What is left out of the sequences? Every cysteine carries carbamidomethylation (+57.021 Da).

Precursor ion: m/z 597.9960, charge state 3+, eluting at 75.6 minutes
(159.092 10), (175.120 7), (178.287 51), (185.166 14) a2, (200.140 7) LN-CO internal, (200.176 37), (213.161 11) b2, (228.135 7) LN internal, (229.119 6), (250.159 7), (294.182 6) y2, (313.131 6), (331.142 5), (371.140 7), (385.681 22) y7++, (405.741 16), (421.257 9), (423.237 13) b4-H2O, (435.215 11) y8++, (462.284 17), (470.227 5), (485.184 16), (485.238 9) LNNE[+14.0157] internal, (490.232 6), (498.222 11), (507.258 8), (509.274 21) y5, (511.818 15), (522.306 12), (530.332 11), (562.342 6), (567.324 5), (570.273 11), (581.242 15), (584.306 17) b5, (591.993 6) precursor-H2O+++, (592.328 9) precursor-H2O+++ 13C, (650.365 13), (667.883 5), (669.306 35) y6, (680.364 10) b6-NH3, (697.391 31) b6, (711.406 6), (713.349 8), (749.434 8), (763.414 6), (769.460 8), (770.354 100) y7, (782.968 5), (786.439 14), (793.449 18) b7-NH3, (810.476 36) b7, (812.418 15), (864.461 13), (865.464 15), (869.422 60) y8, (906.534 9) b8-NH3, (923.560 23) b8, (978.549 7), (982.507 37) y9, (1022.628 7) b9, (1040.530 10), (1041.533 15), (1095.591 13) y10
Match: VLNNE[+14.0157]IILVTCGSAFK
Chance of being right: 85%
Theoretical neutral mass: 1790.9601 Da | Intensity explained: 54% | Bonds covered: 9 of 15 | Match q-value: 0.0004 | Protein: Elongation factor G (fusA, P0A6N0) | Protein positions: 256-271 | Order taken from the database: V1-L2, N3-E5, G12-A14, F15-K16

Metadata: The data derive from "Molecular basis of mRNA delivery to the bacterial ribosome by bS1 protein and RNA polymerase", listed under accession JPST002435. The specimen is from Escherichia coli. Experimental condition: fraction: peptide SEC fraction 8. The proteins had been digested by trypsin. Acquired on Orbitrap Fusion Lumos with HCD.